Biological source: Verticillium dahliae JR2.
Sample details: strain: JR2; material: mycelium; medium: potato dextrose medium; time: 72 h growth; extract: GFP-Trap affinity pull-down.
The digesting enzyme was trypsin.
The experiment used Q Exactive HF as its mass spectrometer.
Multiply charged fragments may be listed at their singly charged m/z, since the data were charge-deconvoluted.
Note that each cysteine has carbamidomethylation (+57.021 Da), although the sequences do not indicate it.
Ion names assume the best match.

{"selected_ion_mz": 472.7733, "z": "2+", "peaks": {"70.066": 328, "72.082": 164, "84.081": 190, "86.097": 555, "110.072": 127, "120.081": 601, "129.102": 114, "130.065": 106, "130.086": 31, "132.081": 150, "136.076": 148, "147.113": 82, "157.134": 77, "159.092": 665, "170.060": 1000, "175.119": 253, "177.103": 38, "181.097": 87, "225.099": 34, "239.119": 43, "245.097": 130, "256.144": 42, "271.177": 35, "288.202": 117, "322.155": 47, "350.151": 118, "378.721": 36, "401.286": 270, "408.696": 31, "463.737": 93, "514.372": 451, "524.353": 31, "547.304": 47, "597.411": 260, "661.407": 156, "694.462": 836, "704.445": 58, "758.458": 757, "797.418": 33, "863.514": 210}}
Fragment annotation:
* 175.12 = y1 +R
* 288.20 = y2 +L
* 401.29 = y3 +I
* 514.37 = y4 +I
* 661.41 = y5 +M[+15.9949]
* 758.46 = y6 +P
* 271.18 = y2-NH3
* 597.41 = y5-CH4SO
* 694.46 = y6-CH4SO
* 256.14 = a2
* 245.10 = int. PM[+15.9949]
* 70.07 = imm(P)
* 86.10 = imm(L/I)
* 159.09 = imm(W)
Matches:
  WPM[+15.9949]IILR - 99%
Mods: oxidation on M3
Chemical formula: C45H73N11O9S
Error: +0.7 ppm
Bonds covered: 6 of 6
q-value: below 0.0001
Observed mass: 943.532 Da
Order not shown by the fragments: none